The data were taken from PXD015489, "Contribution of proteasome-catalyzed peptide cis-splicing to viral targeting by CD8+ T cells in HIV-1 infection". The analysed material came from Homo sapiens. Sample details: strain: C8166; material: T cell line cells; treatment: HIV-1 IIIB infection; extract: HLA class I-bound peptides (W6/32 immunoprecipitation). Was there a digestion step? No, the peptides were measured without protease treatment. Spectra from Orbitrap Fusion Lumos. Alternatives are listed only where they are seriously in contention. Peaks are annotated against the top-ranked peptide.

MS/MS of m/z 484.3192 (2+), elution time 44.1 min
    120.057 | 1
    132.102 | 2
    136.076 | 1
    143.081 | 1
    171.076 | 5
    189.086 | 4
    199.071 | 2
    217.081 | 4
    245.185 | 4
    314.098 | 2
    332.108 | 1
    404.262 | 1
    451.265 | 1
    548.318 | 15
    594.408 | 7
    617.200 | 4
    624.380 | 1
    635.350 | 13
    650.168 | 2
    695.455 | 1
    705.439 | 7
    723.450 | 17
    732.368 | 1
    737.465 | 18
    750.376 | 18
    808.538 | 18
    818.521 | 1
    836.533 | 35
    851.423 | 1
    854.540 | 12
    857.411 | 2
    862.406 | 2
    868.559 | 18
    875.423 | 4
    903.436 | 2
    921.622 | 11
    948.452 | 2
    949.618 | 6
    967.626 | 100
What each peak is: 132.10 y1, 245.19 y2, 594.41 b5, 624.38 internal PRLKE, 695.46 a6, 705.44 b6-H2O, 723.45 b6, 737.47 internal PRLKEL, 808.54 a7, 818.52 b7-H2O, 836.53 b7, 868.56 y7, 967.63 precursor
Sequence: VPRLKELI
Confidence in the match: moderate
Other contenders: LPRVKELL - very weak; VPRIKEII - very weak
Measured neutral mass: 966.624 Da
Further peaks fit a co-eluting peptide: NTDSPLRY (2+, m/z 483.24): 451.27 y3, 548.32 y4, 635.35 y5, 750.38 y6, 851.42 y7